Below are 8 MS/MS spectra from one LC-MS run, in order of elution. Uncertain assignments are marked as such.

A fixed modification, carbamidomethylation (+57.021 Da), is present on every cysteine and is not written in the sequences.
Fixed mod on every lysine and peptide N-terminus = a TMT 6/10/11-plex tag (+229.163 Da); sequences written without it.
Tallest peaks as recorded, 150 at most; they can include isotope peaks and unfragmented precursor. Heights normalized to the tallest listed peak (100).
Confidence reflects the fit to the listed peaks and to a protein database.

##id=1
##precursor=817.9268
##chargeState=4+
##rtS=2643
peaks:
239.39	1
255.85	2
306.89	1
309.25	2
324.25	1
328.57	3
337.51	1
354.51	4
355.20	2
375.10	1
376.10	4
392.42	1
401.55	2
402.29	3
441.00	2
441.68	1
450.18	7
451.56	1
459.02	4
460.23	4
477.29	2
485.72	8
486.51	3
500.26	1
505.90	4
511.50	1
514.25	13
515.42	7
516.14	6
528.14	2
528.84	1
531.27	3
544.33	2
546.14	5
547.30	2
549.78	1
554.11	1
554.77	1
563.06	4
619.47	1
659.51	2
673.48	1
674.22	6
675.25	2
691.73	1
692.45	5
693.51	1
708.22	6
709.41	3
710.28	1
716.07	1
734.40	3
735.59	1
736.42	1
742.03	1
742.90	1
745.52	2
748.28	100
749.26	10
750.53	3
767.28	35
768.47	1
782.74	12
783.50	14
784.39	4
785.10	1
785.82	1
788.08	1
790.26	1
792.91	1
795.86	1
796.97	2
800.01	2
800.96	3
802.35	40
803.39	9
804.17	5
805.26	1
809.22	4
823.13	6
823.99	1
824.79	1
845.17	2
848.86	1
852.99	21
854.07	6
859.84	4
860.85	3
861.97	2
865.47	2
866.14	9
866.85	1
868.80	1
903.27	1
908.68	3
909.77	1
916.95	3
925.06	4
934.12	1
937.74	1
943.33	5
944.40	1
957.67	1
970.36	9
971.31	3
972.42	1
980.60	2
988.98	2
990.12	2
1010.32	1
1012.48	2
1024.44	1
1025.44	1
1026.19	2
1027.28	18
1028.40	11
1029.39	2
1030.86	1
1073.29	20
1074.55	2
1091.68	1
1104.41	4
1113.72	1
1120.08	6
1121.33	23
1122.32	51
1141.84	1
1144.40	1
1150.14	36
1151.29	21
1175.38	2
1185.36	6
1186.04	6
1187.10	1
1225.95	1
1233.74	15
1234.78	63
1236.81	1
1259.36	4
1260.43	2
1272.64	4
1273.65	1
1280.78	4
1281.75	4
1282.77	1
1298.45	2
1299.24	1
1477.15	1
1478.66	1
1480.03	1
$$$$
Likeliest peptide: QTSQQPAGPPAQQRPPPQGGPPQPGPGPQ[+0.9840]R
Probability: 0.50
Alternative assignments: QTSQQPAGPPAQQRPPPQ[+0.9840]GGPPQPGPGPQR [0.35]
Precursor neutral mass: 3267.678 Da
Explained peaks for the first candidate: 355.20 y7^2 | 459.02 b2 | 485.72 b7^2 | 514.25 b8^2 | 528.14 b3-H2O | 546.14 b3 | 547.30 b3 M+1 | 674.22 b4 | 675.25 b4 M+1 | 734.40 y15^2 | 748.28 y22^3 | 767.28 y23^3 | 782.74 y16^2 | 802.35 b5 | 803.39 b5 M+1 | 852.99 b14^2 | 866.14 y26^3 | 925.06 y18^2 | 970.36 b7 | 971.31 b7 M+1 | 1027.28 b8 | 1028.40 b8 M+1 | 1073.29 y21^2 | 1121.33 y22^2 | 1150.14 y23^2 | 1233.74 y25^2 | 1280.78 b23^2

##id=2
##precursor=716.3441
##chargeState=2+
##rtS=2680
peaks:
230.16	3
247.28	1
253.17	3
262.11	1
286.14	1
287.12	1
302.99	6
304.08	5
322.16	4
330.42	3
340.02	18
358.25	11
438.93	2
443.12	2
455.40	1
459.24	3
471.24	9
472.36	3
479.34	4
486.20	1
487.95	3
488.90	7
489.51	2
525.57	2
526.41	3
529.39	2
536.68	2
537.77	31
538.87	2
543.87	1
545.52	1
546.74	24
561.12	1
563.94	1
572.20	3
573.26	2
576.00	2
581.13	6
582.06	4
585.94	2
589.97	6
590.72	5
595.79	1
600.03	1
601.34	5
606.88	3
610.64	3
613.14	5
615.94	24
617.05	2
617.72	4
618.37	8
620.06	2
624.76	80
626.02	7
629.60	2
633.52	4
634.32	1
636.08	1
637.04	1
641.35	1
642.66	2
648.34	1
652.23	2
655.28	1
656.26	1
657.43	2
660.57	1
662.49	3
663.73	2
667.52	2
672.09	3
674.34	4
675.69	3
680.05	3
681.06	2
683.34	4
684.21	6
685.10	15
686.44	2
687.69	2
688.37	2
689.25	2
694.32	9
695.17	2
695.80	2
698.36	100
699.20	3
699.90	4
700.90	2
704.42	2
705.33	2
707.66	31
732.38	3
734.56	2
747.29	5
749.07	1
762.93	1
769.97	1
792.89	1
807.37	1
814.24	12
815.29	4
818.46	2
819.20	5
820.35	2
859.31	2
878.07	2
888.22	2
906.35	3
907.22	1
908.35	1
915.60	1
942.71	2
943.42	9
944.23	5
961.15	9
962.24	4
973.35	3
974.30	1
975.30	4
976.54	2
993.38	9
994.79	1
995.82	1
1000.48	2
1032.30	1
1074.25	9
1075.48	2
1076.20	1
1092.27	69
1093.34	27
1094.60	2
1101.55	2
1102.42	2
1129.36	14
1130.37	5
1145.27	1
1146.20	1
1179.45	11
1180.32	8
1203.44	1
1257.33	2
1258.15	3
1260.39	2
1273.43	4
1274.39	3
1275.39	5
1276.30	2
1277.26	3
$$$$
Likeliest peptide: TQTGDSSSVSSF
Probability: 0.99
Mods: only the fixed ones | Calculated monoisotopic mass: 1430.6728 Da | From protein: GRIP1-associated protein 1 (Gripap1, Q8VD04) | Precursor neutral mass: 1430.674 Da
Explained peaks: 253.17 y2 | 340.02 y3 | 459.24 b2 | 613.14 y6 | 704.42 a5 | 707.66 precursor-H2O^2 | 732.38 b5 | 819.20 b6 | 820.35 b6 M+1 | 906.35 b7 | 907.22 b7 M+1 | 973.35 y10 | 974.30 y10 M+1 | 975.30 b8-H2O | 993.38 b8 | 1074.25 b9-H2O | 1092.27 b9 | 1093.34 b9 M+1 | 1179.45 b10 | 1180.32 b10 M+1

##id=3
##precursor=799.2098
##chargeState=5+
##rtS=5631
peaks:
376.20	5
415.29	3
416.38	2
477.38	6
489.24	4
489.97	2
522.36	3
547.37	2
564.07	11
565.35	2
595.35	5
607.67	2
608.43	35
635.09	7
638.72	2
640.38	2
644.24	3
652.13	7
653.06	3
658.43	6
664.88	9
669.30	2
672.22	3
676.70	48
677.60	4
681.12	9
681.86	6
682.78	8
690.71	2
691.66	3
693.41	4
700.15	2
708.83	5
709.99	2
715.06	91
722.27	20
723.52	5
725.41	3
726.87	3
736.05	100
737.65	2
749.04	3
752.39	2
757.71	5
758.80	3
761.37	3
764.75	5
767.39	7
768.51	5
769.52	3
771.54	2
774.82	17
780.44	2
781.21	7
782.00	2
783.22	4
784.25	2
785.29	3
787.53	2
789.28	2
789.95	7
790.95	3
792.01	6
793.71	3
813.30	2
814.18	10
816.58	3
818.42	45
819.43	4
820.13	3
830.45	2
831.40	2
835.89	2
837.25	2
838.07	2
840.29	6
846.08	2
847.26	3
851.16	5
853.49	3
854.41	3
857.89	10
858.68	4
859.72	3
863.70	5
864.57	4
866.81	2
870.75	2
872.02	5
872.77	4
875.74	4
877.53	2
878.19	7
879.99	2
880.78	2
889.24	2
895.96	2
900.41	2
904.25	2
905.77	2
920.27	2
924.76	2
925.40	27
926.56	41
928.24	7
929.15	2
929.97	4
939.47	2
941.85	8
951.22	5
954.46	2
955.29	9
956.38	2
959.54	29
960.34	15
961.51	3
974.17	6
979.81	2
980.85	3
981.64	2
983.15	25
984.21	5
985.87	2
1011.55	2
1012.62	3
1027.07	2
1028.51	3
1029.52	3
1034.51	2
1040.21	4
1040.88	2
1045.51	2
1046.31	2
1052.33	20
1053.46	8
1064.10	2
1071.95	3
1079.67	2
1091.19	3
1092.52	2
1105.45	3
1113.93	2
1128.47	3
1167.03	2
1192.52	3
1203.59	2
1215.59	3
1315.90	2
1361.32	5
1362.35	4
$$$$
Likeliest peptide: ERPGSTGEGDLVSLREN[+0.9840]DMKPPDNTDSASTK
Probability: 0.80
Alternative assignments: ERPGSTGEGDLVSLRENDMKPPDN[+0.9840]TDSASTK [0.05]
From protein: G protein-regulated inducer of neurite outgrowth 1 (Gprin1, Q3UNH4) | Precursor neutral mass: 3991.013 Da
Explained peaks for the first candidate: 564.07 y3 | 608.43 b10^2 | 664.88 b11^2 | 669.30 b4 | 676.70 b17^3 | 681.12 y11^2 | 715.06 b18^3 | 722.27 y5 | 814.18 b14^2 | 837.25 y6 | 925.40 y13^2 | 926.56 y21^3 | 983.15 y14^2 | 1052.33 y8 | 1053.46 y8 M+1

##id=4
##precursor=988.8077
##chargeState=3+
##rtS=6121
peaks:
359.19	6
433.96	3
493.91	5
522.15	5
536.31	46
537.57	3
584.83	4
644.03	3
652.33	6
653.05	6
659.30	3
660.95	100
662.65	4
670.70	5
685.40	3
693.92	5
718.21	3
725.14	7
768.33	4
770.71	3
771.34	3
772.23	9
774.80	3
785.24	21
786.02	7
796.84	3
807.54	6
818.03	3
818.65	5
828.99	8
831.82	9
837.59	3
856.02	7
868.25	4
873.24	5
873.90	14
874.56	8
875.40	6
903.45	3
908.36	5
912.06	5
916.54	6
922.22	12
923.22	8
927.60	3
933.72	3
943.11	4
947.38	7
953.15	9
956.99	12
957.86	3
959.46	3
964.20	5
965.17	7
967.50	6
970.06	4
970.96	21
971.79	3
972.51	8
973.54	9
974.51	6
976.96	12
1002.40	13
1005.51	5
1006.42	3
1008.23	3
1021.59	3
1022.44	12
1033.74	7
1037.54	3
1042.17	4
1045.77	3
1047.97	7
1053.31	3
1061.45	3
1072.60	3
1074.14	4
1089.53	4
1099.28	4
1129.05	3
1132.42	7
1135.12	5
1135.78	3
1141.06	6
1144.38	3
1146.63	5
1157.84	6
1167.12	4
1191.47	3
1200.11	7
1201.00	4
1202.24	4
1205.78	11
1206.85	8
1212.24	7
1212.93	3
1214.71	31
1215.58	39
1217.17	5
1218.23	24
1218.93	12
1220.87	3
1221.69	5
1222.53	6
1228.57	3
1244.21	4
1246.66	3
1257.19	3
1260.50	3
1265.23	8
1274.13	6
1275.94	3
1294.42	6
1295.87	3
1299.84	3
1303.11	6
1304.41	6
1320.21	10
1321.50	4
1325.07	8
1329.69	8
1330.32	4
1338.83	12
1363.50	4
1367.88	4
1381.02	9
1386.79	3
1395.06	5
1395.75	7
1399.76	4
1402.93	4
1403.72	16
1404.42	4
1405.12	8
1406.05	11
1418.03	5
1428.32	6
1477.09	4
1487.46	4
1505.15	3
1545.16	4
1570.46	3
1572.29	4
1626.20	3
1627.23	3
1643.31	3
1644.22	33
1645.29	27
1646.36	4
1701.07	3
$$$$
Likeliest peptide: EYYSTESEPLTN[+0.9840]GGQRPSSDTFLR
Probability: 0.95
Mods: deamidation on N12 | Calculated monoisotopic mass: 2963.3988 Da | From protein: Bridge-like lipid transfer protein family member 3B (Bltp3b, A2RSJ4) | Precursor neutral mass: 2963.401 Da
Explained peaks: 359.19 b1 | 522.15 b2 | 536.31 y4 | 660.95 y12^2 | 685.40 b3 | 772.23 b4 | 873.24 b5 | 873.90 y16^2 | 922.22 y8 | 923.22 y8 M+1 | 1002.40 b6 | 1022.44 b16^2 | 1089.53 b7 | 1214.71 b20^2 | 1218.23 b8 | 1338.83 b22^2

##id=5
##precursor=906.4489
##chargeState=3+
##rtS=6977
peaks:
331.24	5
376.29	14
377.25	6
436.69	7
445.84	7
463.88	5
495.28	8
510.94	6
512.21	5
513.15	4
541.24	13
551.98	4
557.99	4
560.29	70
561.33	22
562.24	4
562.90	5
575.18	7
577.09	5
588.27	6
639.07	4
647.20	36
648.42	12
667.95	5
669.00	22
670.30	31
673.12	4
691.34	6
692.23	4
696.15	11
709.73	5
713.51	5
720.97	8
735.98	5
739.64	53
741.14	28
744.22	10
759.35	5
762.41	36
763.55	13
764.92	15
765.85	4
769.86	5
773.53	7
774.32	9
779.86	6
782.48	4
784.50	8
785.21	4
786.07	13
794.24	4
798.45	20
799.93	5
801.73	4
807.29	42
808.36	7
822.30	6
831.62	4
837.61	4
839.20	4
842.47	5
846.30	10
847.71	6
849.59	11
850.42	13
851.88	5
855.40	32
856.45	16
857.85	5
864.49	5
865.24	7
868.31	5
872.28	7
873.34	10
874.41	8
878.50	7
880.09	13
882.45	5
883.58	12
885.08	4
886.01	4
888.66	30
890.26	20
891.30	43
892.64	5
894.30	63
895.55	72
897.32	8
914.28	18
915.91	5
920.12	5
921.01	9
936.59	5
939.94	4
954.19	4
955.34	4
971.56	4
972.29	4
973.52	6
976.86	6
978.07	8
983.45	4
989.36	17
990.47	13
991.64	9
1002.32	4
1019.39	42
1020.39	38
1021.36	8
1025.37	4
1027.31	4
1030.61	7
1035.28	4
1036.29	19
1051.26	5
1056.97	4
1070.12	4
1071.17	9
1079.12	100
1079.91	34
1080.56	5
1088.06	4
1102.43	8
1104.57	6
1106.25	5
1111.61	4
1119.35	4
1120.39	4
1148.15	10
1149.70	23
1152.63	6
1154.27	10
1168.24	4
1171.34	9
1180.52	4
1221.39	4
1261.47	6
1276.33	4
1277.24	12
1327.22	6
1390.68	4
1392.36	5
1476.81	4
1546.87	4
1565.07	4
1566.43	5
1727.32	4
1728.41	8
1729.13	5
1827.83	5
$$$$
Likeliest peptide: EFGEDLVEQNSSYVQDSPSK picked at isotope +1
Probability: 0.65
Alternative assignments: EFGEDLVEQ[+0.9840]NSSYVQDSPSK [0.05]
Precursor neutral mass: 2716.325 Da (M+1 peak)
Explained peaks for the first candidate: 376.29 y1 | 495.28 y7^2 | 560.29 y3 | 561.33 y3 M+1 | 647.20 y4 | 696.15 b10^2 | 720.97 y11^2 | 739.64 b11^2 | 744.22 y5-H2O | 762.41 y5 | 763.55 y5 M+1 | 807.29 b5 | 808.36 b5 M+1 | 849.59 y13^2 | 855.40 b13-H2O^2 | 873.34 y6-NH3 | 890.26 y6 | 914.28 b14^2 | 955.34 y15^2 | 989.36 y7 | 990.47 y7 M+1 | 1019.39 b7 | 1079.12 b17^2 | 1152.63 y8 | 1390.68 b10

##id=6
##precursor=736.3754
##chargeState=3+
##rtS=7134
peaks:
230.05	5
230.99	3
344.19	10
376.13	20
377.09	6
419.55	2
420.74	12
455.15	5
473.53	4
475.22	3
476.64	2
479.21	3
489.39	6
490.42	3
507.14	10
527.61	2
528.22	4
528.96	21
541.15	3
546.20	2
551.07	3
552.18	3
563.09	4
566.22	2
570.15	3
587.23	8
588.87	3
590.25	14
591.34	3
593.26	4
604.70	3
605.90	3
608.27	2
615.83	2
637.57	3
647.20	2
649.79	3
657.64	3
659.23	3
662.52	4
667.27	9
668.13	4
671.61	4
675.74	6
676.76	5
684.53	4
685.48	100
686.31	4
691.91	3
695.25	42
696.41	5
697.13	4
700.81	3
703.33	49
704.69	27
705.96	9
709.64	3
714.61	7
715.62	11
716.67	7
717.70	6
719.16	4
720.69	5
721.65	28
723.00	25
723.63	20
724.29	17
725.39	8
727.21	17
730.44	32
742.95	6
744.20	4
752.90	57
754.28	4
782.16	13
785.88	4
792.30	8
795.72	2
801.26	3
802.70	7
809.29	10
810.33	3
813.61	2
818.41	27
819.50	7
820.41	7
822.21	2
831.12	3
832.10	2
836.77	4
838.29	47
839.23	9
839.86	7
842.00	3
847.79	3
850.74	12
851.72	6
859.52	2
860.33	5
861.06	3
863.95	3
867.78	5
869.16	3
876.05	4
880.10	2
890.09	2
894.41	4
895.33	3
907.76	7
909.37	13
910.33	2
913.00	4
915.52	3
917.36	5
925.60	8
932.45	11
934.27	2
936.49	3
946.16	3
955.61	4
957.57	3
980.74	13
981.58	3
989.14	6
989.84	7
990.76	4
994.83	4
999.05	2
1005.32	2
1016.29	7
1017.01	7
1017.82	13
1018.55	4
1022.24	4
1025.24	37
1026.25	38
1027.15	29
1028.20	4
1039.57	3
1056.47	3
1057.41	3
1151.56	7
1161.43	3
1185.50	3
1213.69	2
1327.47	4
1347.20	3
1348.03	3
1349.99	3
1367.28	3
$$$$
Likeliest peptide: NYTDDAIETDDLTIK with a sodium ion in place of a proton (+21.982 Da); the site is not settled
Probability: 0.90
From protein: Proteasome subunit alpha type-7 (Psma7, Q9Z2U0) | Precursor neutral mass: 2206.104 Da
Explained peaks: 344.19 b1 | 376.13 y1 | 377.09 y1 M+1 | 479.21 a2 | 507.14 b2 | 528.96 y7^2 | 590.25 y3 | 591.34 y3 M+1 | 608.27 b3 | 685.48 y10^2 | 695.25 b10^2 | 703.33 y4 | 730.44 precursor-H2O^3 | 752.90 b11^2 | 809.29 b12^2 | 818.41 y5 | 819.50 y5 M+1 | 838.29 b5 | 839.23 b5 M+1 | 850.74 y13^2 or b13-H2O^2 | 909.37 b6 | 910.33 b6 M+1 | 932.45 y14^2 | 1056.47 y7 | 1185.50 y8

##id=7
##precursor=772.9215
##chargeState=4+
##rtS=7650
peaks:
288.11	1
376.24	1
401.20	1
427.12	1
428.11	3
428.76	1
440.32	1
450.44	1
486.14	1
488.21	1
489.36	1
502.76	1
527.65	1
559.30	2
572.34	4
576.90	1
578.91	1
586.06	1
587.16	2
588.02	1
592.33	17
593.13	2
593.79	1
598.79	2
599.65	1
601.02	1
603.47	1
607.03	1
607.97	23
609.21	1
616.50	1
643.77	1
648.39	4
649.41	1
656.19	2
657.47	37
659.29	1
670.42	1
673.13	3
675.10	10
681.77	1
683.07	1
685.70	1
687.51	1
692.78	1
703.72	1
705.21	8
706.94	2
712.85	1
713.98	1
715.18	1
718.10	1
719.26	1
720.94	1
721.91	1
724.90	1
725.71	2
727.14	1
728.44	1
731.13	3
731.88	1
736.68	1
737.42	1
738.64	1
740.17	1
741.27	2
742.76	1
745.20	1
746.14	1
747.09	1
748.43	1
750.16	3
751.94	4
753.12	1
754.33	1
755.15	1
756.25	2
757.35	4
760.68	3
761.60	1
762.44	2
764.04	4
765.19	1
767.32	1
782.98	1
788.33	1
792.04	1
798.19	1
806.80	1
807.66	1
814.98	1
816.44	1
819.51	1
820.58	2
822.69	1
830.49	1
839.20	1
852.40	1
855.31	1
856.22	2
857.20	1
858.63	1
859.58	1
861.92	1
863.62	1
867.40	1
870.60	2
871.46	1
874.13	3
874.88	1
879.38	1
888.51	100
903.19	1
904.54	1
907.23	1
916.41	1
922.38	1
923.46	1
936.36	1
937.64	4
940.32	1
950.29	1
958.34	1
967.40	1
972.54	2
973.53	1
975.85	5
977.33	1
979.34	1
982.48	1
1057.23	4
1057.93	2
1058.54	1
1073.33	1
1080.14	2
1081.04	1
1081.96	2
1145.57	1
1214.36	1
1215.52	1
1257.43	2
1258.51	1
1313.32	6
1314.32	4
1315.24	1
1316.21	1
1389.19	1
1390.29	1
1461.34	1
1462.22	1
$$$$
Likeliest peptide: EEVASETPAAVPDITPPAPDRPIEK picked at isotope +1
Probability: 0.99
Mods: only the fixed ones | Calculated monoisotopic mass: 3086.6541 Da | From protein: Protein CASC3 (Casc3, Q8K3W3) | Precursor neutral mass: 3087.657 Da (M+1 peak)
Explained peaks: 587.16 b3 | 588.02 b3 M+1 | 592.33 y14^3 | 607.97 b10^2 | 657.47 b11^2 | 675.10 y10^2 | 874.13 b6 | 937.64 y15^2 | 1057.23 y18^2 | 1313.32 b11 | 1314.32 b11 M+1

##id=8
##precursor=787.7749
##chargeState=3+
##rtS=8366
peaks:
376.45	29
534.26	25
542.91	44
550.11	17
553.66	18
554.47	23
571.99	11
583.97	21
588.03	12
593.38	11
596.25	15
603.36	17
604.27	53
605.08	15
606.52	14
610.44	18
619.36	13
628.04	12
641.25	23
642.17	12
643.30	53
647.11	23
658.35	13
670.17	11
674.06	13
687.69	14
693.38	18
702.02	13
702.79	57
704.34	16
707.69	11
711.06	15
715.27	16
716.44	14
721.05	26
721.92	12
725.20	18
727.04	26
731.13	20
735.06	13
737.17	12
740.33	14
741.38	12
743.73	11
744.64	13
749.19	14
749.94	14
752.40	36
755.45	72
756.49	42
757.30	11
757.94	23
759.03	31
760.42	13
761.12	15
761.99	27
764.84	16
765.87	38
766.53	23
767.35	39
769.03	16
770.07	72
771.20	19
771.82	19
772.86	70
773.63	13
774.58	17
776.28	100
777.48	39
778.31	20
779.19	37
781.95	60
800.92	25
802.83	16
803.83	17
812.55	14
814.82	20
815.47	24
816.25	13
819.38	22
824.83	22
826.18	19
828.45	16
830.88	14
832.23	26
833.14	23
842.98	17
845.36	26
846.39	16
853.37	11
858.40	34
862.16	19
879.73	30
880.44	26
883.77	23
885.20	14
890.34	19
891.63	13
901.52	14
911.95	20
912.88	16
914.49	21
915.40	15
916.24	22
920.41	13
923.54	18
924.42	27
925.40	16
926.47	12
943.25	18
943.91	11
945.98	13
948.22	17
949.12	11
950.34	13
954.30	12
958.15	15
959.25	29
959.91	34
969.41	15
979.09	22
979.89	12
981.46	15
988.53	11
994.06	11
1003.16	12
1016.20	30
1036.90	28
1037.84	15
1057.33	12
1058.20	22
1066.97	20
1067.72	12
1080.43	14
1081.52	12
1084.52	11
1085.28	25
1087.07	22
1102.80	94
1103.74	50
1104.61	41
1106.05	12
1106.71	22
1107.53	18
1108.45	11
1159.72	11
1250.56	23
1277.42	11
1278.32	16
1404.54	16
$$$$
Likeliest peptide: none found
Precursor neutral mass: 2360.303 Da

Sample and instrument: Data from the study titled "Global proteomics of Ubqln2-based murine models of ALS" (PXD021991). Organisms in this study: Homo sapiens and Mus musculus. Sample details: material: hippocampus; tmt channels: Ubqln2 knockout and wild type littermates mixed; method: TMT10-plex SPS-MS3, Orbitrap Fusion; fraction: 7. The protease here was trypsin. How were the ions fragmented? By CID. Fragment tolerance: 0.5 m/z.